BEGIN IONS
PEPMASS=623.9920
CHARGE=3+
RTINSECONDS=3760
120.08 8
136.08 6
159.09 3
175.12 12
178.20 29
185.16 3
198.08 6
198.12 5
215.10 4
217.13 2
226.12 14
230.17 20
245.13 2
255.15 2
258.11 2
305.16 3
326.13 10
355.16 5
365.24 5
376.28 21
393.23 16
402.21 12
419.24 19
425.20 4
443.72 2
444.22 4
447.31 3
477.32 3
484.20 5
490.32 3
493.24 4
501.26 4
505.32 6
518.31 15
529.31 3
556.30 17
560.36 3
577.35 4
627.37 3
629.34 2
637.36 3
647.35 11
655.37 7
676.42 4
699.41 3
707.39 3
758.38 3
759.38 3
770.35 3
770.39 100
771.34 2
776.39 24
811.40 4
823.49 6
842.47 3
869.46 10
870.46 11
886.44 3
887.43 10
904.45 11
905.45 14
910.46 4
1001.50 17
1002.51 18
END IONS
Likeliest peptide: (+229.16)-YYVDVPQEEVPFR
Probability correct: 0.99
Formula: C85[13C]4H129N18[15N]O25; Cleavages seen: 11 of 12; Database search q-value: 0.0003; Precursor neutral mass: 1868.954 Da; Stretches of unproven order: P11-F12
Marked peaks: 120.08 is imm. F, 136.08 is imm. Y, 175.12 is y1, 198.12 is int PQ-CO, 215.10 is int VD, 217.13 is int PF-CO, 226.12 is int PQ, 230.17 is tag ion, 245.13 is int PF, 258.11 is int QE, 305.16 is y2-NH3, 355.16 is int PQE, 365.24 is a1, 393.23 is b1, 402.21 is y3-NH3, 419.24 is y3, 443.72 is y7-H2O²⁺, 484.20 is int PQEE, 501.26 is y8²⁺, 518.31 is y4, 556.30 is b2, 627.37 is a3, 629.34 is y5-H2O, 637.36 is b3-H2O, 647.35 is y5, 655.37 is b3, 758.38 is y6-H2O, 770.39 is b4, 776.39 is y6, 869.46 is b5, 870.46 is b5 isotope, 886.44 is y7-H2O, 887.43 is y7-NH3, 904.45 is y7, 1001.50 is y8, 1002.51 is y8 isotope

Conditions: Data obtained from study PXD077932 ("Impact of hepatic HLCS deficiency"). Organism of origin: Mus musculus. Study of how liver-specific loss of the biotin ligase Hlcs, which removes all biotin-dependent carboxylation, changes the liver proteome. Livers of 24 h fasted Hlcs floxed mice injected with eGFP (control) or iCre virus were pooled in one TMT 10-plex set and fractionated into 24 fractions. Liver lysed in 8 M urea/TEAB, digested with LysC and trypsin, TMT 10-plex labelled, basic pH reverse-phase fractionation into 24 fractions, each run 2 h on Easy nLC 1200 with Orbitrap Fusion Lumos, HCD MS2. Sample details: run type: fraction series; material: liver; genotype: Hlcs floxed; time: 24 h fasted; tmt mix: eGFP-injected control and iCre-injected Hlcs liver knockout; fraction: 16. Digestion protease: trypsin. Recorded with HCD fragmentation (instrument: Orbitrap Fusion Lumos).